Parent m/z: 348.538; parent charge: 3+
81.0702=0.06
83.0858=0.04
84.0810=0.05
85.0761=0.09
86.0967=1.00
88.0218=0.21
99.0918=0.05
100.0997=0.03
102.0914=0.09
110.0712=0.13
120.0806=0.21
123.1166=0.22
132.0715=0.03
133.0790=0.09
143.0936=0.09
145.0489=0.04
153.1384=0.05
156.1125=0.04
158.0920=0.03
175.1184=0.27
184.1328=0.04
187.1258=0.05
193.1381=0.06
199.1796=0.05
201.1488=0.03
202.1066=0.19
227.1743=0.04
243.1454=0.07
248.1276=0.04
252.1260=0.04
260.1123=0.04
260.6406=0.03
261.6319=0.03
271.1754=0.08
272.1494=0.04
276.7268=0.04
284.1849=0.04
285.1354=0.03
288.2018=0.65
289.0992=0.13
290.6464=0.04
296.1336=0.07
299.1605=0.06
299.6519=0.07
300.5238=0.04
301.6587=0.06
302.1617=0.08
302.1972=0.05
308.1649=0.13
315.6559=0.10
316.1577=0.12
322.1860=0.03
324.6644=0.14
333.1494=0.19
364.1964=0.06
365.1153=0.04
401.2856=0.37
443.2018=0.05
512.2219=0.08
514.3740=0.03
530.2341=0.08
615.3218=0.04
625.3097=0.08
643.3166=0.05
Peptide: GTHFSLILR (confidence 99%)
Modified residues: none
Intensity explained: 51%
Backbone bonds with an ion: 6 of 8
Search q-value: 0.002
Protein: Signal-transducing adaptor protein 2 (STAP2, Q9UGK3)
Position in protein: 84-92
Order not fixed by the main ion series: G1-H3
Fragment ions: y1 +R = 175.12 | y2 +L = 288.20 | y3 +I = 401.29 | y3 2+ = 201.15 | y4 +L = 514.37 | b3 +GTH = 296.13 | b4 +F = 443.20 | b5 +S = 530.23 | b6 +L = 643.32 | y1-NH3 = 158.09 | y2-NH3 = 271.18 | b5-H2O = 512.22 | b6-H2O = 625.31 | a6 = 615.32 | int. LI-CO = 199.18 | int. LI = 227.17 | int. HF = 285.14 | imm(L/I) = 86.10 | imm(H) = 110.07 | imm(F) = 120.08

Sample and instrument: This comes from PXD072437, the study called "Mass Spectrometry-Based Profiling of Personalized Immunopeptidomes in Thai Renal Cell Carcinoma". The material is from Homo sapiens. Sample details: material: kidney tumour tissue; clinical group: renal cell carcinoma; extract: HLA class I immunopeptides (W6/32 immunoprecipitation); fraction: 5. Undigested sample; no protease applied. Mass spectrometer used: Q Exactive HF.